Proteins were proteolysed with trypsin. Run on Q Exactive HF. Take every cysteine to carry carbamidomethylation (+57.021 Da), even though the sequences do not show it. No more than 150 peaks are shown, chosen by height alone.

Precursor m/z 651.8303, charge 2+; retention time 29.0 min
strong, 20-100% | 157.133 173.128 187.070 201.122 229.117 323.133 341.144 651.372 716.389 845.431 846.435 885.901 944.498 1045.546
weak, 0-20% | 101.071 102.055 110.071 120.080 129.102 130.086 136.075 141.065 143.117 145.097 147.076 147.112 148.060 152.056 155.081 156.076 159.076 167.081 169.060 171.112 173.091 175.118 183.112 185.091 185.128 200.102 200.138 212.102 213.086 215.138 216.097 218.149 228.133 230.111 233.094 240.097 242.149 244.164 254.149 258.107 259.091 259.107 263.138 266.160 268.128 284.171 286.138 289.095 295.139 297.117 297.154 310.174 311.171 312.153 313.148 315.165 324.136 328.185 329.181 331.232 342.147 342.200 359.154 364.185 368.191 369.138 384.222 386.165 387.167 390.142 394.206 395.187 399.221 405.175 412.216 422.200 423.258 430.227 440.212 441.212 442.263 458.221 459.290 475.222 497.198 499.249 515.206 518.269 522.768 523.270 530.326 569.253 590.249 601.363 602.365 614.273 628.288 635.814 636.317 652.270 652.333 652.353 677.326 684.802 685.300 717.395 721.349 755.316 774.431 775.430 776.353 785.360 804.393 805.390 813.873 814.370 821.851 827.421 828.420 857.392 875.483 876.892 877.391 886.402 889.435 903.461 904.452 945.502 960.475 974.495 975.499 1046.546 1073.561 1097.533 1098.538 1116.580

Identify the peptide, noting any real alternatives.
EGATVEDAAQIAK
Posterior probability: 99%

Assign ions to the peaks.
147.112,y1
218.149,y2
331.232,y3
459.290,y4
530.326,y5
601.363,y6
716.389,y7
845.431,y8
944.498,y9
1045.546,y10
1116.580,y11
187.070,b2
258.107,b3
359.154,b4
458.221,b5
129.102,y1-H2O
130.086,y1-NH3
200.138,y2-H2O
201.122,y2-NH3
442.263,y4-NH3
827.421,y8-H2O
169.060,b2-H2O
240.097,b3-H2O
341.144,b4-H2O
440.212,b5-H2O
569.253,b6-H2O
755.316,b8-H2O
102.055,a1
159.076,a2
230.111,a3
430.227,a5
145.097,internal AT-CO
155.081,internal AT-H2O
157.133,internal IA-CO
173.091,internal AT
185.128,internal IA
200.102,internal AQ
229.117,internal VE
242.149,internal QI
329.181,internal GATV
384.222,internal AAQI
386.165,internal DAAQ
101.071,Imm-Q
259.107,b3 isotope
342.147,b4-H2O isotope
441.212,b5-H2O isotope
602.365,y6 isotope
717.395,y7 isotope
828.420,y8-H2O isotope
846.435,y8 isotope
945.502,y9 isotope
1046.546,y10 isotope

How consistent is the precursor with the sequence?
Calc. m/z 651.8304, error -0.2 ppm.